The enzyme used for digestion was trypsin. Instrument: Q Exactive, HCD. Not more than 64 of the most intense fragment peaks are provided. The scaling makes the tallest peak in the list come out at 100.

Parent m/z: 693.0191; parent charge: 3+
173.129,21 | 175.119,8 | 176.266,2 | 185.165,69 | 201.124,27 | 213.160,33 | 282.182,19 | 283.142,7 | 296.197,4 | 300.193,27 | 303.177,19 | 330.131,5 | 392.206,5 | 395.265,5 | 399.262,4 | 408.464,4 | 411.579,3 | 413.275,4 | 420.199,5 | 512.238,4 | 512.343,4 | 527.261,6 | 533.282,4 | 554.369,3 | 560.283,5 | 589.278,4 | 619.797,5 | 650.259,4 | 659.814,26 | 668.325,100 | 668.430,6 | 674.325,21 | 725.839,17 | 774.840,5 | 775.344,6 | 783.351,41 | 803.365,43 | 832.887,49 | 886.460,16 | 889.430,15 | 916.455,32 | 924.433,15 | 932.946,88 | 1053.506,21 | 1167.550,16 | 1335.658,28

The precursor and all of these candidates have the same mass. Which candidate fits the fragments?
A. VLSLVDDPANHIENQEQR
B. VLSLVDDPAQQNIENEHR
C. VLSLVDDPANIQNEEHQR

VLSLVDDPANHIENQEQR, listed as A. Looking at matched b and y ions, we get 21 for A, 14 for B and 17 for C.

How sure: 0.99
Matched peaks:
173.129 int. LS-CO
175.119 y1
185.165 a2
201.124 int. LS
213.160 b2
282.182 b3-H2O
283.142 int. PAN
300.193 b3
303.177 y2
330.131 int. VDD
395.265 b4-H2O
413.275 b4
420.199 int. PANH
512.343 b5
527.261 y8++
533.282 int. PANHI
560.283 y4
619.797 y10++
659.814 y11-NH3++
668.325 y11++
674.325 y5
725.839 y12++
774.840 y13-NH3++
775.344 y13-NH3++ 13C
783.351 y13++
803.365 y6
832.887 y14++
889.430 y15++
916.455 y7
924.433 y16-NH3++
932.946 y16++
1053.506 y8
1167.550 y9
1335.658 y11